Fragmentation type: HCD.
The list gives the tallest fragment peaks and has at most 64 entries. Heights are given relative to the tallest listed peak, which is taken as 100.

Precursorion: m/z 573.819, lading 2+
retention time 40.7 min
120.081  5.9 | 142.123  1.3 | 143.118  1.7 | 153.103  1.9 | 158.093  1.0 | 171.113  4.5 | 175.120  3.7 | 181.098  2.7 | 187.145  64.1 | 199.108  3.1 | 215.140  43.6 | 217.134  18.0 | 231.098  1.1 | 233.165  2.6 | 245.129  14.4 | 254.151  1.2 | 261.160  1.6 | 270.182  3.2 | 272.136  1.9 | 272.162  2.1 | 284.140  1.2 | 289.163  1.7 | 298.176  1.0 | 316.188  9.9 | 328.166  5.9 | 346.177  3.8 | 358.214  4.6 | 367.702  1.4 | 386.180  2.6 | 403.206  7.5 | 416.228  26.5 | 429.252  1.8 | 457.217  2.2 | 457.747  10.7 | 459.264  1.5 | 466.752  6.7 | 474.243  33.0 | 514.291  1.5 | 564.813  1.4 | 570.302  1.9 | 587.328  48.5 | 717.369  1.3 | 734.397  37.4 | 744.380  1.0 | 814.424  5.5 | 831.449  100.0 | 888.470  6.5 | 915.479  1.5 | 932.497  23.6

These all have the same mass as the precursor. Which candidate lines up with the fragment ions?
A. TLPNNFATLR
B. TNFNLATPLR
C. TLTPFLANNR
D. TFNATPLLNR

C; TLTPFLANNR. Count the b and y ions that match: 4 for A, 1 for B, 13 for C and 2 for D.

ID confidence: 99%
Peak identities: 831.449 is y7 | 187.145 is a2 | 587.328 is y5 | 215.140 is b2 | 734.397 is y6 | 474.243 is y4 | 416.228 is y7(2+) | 932.497 is y8 | 217.134 is int. PF-CO | 245.129 is int. PF | 457.747 is y8-H2O(2+) | 316.188 is b3 | 403.206 is y3 | 466.752 is y8(2+) | 120.081 is imm(F) | 328.166 is int. TPF-H2O | 814.424 is y7-NH3 | 358.214 is int. PFL | 171.113 is int. TP-CO | 346.177 is int. TPF | 175.120 is y1 | 199.108 is int. TP | 181.098 is int. TP-H2O | 233.165 is int. FL-CO | 386.180 is y3-NH3 | 457.217 is y4-NH3 | 570.302 is y5-NH3 | 272.136 is y2-NH3 | 429.252 is int. PFLA | 289.163 is y2 | 261.160 is int. FL | 514.291 is y9-H2O(2+) | 915.479 is y8-NH3 | 459.264 is int. LTPF | 564.813 is precursor-H2O(2+) | 367.702 is y6(2+) | 717.369 is y6-NH3 | 298.176 is b3-H2O | 158.093 is y1-NH3